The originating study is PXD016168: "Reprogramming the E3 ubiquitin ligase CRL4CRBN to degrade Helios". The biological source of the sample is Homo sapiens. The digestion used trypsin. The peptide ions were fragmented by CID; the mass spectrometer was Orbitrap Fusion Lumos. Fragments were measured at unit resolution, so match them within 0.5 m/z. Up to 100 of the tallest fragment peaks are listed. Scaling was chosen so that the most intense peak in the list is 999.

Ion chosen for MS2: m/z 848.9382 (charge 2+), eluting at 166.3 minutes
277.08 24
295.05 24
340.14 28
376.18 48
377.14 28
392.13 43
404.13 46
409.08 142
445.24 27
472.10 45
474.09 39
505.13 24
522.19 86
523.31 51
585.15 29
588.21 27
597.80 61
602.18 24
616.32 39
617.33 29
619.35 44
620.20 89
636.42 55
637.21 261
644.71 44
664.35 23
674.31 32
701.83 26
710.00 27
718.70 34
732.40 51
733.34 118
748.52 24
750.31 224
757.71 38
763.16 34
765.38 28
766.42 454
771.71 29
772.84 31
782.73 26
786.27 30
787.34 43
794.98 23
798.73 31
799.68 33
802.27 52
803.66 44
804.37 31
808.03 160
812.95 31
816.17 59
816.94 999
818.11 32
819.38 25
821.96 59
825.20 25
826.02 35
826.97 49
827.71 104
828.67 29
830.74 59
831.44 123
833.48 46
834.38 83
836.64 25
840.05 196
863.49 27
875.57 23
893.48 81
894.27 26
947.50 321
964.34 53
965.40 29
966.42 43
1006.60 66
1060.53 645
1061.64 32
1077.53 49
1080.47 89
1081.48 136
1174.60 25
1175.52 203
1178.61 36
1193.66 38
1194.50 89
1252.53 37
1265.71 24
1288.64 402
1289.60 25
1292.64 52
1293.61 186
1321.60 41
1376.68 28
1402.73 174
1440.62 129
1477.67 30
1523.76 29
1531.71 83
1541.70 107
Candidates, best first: {"[TMT6plex]-M[Oxidation]ENLFVTWQQR": "very likely, 90%"}
Intensity explained: 31% | Protein match: KICSTOR complex protein SZT2 (SZT2, Q5T011) | Location: 2814-2824 | Taxon: Homo sapiens | Order not shown by the fragments: M1-N3, V6-T7, W8-R11
Labelled peaks: 816.94: y6; 409.08: y6(2+); 964.34: y7 +F; 1077.53: y8 +L; 620.20: b3 +[TMT6plex]-M[Oxidation]EN; 733.34: b4 +L; 1080.47: b7 +FVT; 1060.53: y8-17; 1174.60: y9-17; 602.18: b3-18; 863.49: b5-17; 1376.68: b9-18; 840.05: p-18(2+); 818.11: y6 13C; 965.40: y7 13C; 1061.64: y8-17 13C